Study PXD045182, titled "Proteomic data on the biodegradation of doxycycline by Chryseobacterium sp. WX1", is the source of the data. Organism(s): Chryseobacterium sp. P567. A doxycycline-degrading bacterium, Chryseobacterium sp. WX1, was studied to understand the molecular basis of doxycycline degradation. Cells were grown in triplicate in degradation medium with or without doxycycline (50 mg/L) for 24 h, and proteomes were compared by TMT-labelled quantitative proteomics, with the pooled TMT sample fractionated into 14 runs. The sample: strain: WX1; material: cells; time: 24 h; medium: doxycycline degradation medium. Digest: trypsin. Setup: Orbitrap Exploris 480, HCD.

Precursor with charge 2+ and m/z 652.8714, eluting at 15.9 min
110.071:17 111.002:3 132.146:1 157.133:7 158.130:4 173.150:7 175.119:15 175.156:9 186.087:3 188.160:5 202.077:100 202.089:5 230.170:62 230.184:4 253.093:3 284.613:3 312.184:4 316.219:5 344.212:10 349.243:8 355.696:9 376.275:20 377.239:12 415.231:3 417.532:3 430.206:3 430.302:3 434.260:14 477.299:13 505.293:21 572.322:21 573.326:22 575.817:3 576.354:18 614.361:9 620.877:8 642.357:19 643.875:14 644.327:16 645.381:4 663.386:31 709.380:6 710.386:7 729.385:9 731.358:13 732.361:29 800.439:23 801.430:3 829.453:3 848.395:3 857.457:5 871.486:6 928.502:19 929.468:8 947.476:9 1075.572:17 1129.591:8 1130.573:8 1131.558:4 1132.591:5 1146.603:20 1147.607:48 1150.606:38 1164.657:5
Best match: (+229.16)-FGAHSAEK(+229.16)
Match probability: 0.99
Other candidates: nothing close
Modifications: a TMT 6/10/11-plex tag on the N-terminus and a TMT 6/10/11-plex tag on K8
Calculated mass: 1303.7290 Da
Precursor mass error: -0.6 ppm
Explained intensity: 34%
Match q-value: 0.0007
Order not fixed by the main ion series: A6-E7
Ion assignments:
imm. H	110.071
tag ion	230.170
a1	349.243
y1	376.275
b1	377.239
b2	434.260
a3	477.299
b3	505.293
y3	576.354
a4	614.361
b4	642.357
y4-H2O	645.381
y4	663.386
b5	729.385
y6	871.486
y7	928.502
b7	929.468